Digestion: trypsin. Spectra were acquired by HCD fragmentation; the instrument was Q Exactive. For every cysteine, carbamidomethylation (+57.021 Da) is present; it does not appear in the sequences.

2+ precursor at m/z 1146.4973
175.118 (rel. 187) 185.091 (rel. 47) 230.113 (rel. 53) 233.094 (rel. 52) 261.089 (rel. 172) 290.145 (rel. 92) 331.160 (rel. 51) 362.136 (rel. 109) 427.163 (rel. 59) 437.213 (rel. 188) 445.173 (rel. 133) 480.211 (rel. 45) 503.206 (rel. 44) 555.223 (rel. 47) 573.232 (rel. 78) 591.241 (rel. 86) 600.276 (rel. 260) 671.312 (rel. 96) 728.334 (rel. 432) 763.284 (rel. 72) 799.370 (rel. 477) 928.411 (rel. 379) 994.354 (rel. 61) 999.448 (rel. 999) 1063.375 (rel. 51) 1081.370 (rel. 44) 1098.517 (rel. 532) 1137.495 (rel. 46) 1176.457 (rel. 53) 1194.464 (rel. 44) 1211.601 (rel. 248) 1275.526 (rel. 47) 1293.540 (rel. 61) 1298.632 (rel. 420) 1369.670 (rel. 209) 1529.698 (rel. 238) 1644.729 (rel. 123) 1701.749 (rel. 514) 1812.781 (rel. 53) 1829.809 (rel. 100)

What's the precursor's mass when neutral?
Take the m/z, subtract 1.00728, multiply what remains by 2, and you get 2290.980 Da.

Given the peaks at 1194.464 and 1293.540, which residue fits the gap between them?
The gap equals 99.076 and corresponds to valine (V), which has a residue mass of 99.068.

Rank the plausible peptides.
1. M(+15.99)ETTQGDCAALVAEAGAYFDR, probability 0.99

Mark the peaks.
999.448: y9
1098.517: y10
799.370: y7
728.334: y6
928.411: y8
600.276: y4
1211.601: y11
437.213: y3
175.118: y1
671.312: y5
290.145: y2
1293.540: b12
1176.457: b11-H2O
230.113: int(TQ)
1063.375: b10-H2O
331.160: int(TTQ)
1275.526: b12-H2O
1137.495: prec-H2O 2+
1194.464: b11

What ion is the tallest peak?
m/z 999.448 is assigned as y9, that is, the last 9 residues (AEAGAYFDR), charge 1+.

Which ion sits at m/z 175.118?
The ion y1 accounts for m/z 175.118: the last residue (R), charge 1+.

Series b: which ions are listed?
b11 and b12.

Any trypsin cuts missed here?
No, none.